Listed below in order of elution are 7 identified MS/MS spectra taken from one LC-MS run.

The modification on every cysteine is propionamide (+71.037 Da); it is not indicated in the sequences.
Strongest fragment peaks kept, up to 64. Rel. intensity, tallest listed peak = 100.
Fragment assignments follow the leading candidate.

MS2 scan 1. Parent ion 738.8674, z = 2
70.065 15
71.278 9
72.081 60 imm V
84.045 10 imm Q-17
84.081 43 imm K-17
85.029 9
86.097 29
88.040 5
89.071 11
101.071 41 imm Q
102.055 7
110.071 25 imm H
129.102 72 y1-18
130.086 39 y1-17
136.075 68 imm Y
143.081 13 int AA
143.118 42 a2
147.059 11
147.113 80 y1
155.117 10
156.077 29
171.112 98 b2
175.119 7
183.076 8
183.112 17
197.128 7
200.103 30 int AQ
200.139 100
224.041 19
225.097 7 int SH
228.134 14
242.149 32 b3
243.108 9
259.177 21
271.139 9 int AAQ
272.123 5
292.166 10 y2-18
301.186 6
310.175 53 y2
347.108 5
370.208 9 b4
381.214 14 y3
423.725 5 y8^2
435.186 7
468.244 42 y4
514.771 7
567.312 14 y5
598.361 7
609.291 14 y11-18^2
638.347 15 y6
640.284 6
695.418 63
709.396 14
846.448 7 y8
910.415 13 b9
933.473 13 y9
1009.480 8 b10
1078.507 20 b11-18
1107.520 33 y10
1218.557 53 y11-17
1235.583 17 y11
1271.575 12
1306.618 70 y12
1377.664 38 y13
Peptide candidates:
* VAAQCSHAAVSAYK (prob. 0.99)
Formula: C63H101N19O20S
Error: +0.8 ppm
Share of listed intensity explained: 70%
Cleavages seen: 12 of 13
Residues the ladder does not order: H7-A8

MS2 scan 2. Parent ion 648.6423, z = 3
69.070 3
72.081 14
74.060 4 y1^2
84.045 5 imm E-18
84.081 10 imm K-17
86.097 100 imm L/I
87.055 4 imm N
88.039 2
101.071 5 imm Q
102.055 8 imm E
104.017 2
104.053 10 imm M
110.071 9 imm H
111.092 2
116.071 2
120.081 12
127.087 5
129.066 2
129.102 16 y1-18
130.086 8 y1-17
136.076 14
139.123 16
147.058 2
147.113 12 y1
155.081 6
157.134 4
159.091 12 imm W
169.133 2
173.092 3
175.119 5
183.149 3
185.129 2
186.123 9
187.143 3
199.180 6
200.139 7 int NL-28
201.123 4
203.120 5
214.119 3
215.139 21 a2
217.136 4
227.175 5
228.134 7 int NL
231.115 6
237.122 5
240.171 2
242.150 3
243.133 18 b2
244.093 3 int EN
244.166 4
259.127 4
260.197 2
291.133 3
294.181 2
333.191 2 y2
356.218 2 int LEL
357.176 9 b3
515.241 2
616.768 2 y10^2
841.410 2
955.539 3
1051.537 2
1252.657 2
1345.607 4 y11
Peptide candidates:
* IENLELMSQHGCNAWK (prob. 0.90)
Formula: C83H130N24O26S2
Error: +1.1 ppm
Share of listed intensity explained: 60%
Cleavages seen: 6 of 15
Residues the ladder does not order: I1-E2, L4-E5, M7-A14

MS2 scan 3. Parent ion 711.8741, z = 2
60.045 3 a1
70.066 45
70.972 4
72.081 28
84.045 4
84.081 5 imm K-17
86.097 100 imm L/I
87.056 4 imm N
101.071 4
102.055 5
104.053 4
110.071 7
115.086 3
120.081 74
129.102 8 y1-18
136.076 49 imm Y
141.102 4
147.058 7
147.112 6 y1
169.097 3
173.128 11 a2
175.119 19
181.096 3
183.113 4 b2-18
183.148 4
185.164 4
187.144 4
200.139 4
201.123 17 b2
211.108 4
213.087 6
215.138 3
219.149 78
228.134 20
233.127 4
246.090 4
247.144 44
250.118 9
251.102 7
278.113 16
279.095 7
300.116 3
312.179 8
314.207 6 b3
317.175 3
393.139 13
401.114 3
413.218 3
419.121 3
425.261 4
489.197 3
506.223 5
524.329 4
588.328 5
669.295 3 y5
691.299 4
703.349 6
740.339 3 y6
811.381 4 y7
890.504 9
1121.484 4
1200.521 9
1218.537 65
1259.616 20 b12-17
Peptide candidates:
* SLIANLAAANCYK (prob. 0.99)
Formula: C62H103N17O19S
Error: -0.0 ppm
Share of listed intensity explained: 29%
Cleavages seen: 6 of 12
Residues the ladder does not order: S1-L2, A4-L6, A9-Y12

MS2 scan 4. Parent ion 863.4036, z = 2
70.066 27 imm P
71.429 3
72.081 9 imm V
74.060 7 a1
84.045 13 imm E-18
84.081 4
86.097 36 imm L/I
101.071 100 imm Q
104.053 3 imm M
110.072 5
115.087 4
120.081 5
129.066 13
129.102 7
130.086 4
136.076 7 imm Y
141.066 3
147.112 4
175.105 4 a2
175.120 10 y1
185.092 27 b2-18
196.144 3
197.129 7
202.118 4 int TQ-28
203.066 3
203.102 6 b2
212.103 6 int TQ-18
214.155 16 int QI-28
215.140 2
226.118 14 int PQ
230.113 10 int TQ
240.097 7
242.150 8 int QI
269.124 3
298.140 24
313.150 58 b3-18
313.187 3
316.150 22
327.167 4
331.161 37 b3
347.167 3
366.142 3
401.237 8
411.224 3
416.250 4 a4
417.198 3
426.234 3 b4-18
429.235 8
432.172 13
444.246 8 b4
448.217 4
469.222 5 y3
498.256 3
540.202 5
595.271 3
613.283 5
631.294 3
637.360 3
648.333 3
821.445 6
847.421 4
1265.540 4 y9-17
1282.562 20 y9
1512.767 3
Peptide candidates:
* TTQIPQWCVEYMR (prob. 0.90)
Formula: C76H116N20O22S2
Error: -5.1 ppm
Share of listed intensity explained: 68%
Cleavages seen: 5 of 12
Residues the ladder does not order: P5-E10, Y11-M12

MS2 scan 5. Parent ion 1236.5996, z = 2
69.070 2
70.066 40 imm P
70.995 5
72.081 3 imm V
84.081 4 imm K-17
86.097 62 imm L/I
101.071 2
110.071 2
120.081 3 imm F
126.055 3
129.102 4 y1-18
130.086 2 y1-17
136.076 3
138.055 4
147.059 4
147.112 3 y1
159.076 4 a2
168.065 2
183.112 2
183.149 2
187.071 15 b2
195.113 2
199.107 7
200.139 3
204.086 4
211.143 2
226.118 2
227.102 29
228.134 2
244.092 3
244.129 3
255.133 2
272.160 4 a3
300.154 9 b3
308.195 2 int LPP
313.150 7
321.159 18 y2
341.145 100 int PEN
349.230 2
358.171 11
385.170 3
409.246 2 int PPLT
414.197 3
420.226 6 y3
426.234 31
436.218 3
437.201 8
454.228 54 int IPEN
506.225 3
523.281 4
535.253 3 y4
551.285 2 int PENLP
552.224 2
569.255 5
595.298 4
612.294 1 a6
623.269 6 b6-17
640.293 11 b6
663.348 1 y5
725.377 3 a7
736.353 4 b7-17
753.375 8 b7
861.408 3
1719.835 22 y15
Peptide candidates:
* DAIPENLPPLTADFAEDKDVCK (prob. 0.90)
Formula: C108H170N26O38S
Error: -1.8 ppm
Share of listed intensity explained: 69%
Cleavages seen: 9 of 21
Residues the ladder does not order: D1-A2, P4-N6, P8-D17

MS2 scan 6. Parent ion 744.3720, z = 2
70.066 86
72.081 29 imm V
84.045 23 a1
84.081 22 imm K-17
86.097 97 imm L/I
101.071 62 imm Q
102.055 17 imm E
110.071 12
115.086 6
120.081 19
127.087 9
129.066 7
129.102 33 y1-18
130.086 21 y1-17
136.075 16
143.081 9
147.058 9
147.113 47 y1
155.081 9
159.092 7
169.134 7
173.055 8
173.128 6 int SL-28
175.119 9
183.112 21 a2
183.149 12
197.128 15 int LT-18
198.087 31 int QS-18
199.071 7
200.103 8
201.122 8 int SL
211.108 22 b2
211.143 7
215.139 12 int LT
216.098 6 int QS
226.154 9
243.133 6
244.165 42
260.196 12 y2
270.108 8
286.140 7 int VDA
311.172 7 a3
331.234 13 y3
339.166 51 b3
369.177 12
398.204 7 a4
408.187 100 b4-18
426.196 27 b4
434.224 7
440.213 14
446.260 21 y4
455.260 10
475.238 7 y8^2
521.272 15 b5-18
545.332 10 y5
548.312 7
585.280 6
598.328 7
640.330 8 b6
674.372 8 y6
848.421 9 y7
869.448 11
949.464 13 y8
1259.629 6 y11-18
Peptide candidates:
* [Gln->pyro-Glu]-QVQSLTCEVDALK (prob. 0.99)
Formula: C63H106N16O23S
Error: -2.9 ppm
Share of listed intensity explained: 67%
Cleavages seen: 11 of 12
Residues the ladder does not order: Q1-V2

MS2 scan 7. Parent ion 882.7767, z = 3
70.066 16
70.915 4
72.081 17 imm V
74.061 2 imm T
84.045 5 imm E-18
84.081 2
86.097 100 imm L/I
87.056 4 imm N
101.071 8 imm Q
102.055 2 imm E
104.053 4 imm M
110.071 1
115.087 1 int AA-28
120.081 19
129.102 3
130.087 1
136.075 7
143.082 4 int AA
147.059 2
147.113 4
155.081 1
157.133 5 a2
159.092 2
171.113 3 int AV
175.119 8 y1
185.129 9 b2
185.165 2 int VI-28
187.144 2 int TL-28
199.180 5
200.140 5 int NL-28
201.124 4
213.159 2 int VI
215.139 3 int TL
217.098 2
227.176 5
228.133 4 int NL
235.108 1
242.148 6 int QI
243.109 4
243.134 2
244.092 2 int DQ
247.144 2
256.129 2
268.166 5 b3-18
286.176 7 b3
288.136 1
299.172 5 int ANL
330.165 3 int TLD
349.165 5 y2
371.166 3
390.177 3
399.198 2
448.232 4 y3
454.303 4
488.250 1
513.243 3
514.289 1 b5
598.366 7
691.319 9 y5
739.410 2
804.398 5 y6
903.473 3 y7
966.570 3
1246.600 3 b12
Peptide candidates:
* IATLDMSSDQIAANLQAVINEVCR (prob. 0.90)
Formula: C110H188N32O39S2
Error: -2.6 ppm
Share of listed intensity explained: 68%
Cleavages seen: 10 of 23
Residues the ladder does not order: I1-A2, L4-D5, M6-A12, A13-A17, N20-E21

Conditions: The sample analysed here came from Homo sapiens. The sample: strain: SH-SY5Y; material: cell lysate tryptic digest (pooled, untreated cells); treatment: none (unconverted control digest); dose: none. Proteins were proteolysed with trypsin. Which instrument? Q Exactive.